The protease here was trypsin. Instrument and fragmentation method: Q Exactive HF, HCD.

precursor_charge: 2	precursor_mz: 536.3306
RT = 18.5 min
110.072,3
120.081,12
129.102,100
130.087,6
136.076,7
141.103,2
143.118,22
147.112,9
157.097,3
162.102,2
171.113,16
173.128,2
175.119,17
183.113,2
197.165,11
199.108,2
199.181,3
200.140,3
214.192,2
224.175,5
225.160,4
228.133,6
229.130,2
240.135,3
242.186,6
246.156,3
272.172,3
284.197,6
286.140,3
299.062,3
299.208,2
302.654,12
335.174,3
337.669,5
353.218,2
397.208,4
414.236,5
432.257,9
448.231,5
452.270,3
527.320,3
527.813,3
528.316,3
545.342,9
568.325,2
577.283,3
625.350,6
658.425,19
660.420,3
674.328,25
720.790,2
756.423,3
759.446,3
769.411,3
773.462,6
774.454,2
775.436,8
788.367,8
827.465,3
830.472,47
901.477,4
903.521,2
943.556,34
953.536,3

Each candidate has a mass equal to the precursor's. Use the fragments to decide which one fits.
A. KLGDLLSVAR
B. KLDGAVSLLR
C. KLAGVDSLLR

Candidate A. b and y ions matched: 11 for A, 6 for B and 5 for C.

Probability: 99%
Peak assignments: y1 at 175.12 | a2 at 214.19 | b2-H2O at 224.18 | b2-NH3 at 225.16 | y2-NH3 at 229.13 | b2 at 242.19 | y2 at 246.16 | internal LGD at 286.14 | b3 at 299.21 | b4-NH3 at 397.21 | b4 at 414.24 | y4 at 432.26 | b5 at 527.32 | p-NH3++ at 527.81 | y5-NH3 at 528.32 | y5 at 545.34 | y6 at 658.43 | y7-NH3 at 756.42 | y8 at 830.47 | y9 at 943.56